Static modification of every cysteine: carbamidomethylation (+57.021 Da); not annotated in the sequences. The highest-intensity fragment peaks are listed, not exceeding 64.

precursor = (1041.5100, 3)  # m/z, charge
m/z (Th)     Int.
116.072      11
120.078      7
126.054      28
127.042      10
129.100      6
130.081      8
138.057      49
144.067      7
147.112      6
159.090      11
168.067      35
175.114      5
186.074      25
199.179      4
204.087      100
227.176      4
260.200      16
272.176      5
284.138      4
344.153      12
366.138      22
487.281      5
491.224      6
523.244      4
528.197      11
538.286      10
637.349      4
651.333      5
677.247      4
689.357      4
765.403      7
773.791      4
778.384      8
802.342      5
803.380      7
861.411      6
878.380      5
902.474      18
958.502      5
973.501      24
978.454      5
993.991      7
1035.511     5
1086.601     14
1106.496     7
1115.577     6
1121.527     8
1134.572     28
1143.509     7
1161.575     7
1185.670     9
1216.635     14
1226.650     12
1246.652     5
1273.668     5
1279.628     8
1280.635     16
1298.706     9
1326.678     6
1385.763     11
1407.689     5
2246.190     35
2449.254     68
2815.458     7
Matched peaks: 147.112 y1+ | 260.200 y2+ | 538.286 y4+ | 637.349 y5+ | 765.403 y6+ | 902.474 y7+ | 973.501 y8+ | 1086.601 y9+ | 1185.670 y10+ | 1385.763 y12+ | 227.176 b2+ | 861.411 b7+ | 1273.668 b11+ | 993.991 b17++ | 129.100 y1-H2O+ | 199.179 a2+ | 138.057 HexNAc fragment oxonium | 144.067 HexNAc fragment oxonium | 168.067 HexNAc-2H2O oxonium | 186.074 HexNAc-H2O oxonium | 204.087 HexNAc oxonium | 366.138 HexHexNAc oxonium | 528.197 Hex2HexNAc oxonium | 1326.678 Y2++ | 1407.689 Y3++ | 2246.190 Y0+ | 2449.254 Y1+
Peptide call: LLNYNNESLVLAHQVYDIK plus an N-glycan near 876 Da; its composition is open
Estimated probability: 90%
Not ruled out: none close

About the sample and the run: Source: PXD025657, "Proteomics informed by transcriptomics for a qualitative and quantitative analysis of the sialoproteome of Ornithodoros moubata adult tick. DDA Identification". This one is from Ornithodoros moubata. Experimental condition: material: saliva; time: adult. The digestion used trypsin. Instrument: TripleTOF 6600.